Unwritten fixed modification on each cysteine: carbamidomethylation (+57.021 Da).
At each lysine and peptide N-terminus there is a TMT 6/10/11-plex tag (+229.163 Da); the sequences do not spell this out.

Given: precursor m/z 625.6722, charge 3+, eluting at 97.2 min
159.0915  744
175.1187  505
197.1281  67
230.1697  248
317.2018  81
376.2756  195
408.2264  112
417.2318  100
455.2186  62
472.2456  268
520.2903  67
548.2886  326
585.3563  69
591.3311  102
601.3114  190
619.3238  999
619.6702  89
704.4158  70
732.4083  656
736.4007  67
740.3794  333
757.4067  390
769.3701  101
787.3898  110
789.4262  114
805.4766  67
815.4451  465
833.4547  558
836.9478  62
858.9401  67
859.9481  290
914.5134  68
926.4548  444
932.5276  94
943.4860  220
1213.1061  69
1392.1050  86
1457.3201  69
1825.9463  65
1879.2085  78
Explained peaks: 175.1187 is y1 | 757.4067 is y7 | 943.4860 is y8 | 472.2456 is y8^2 | 317.2018 is b1 | 548.2886 is b4 | 619.3238 is b5 | 732.4083 is b6 | 833.4547 is b7 | 932.5276 is b8 | 740.3794 is y7-17 | 926.4548 is y8-17 | 601.3114 is b5-18 | 815.4451 is b7-18 | 914.5134 is b8-18 | 520.2903 is a4 | 591.3311 is a5 | 704.4158 is a6 | 619.6702 is prec-18^3 | 159.0915 is imm. W | 230.1697 is cleaved tag
Potential peptides: {"SSGSALTVWGTGNPRR": "near certain"}
Molecular formula: C77[13C]4H132N25[15N]O25; Monoisotopic mass: 1873.9961 Da; Precursor error: -0.7 ppm; Species: Homo sapiens; Measured neutral mass: 1873.995 Da; Order not fixed by the main ion series: S2-S4, G10-R15

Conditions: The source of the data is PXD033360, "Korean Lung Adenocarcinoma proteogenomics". The sample material stems from Homo sapiens. Sample conditions: material: lung tissue; clinical group: never-smoker lung adenocarcinoma without EGFR or ALK alteration; extract: tryptic peptides, high-pH reversed-phase fraction, global proteome; fraction: 12. The sample was digested using trypsin. MS2 spectra: HCD, acquired on Q Exactive.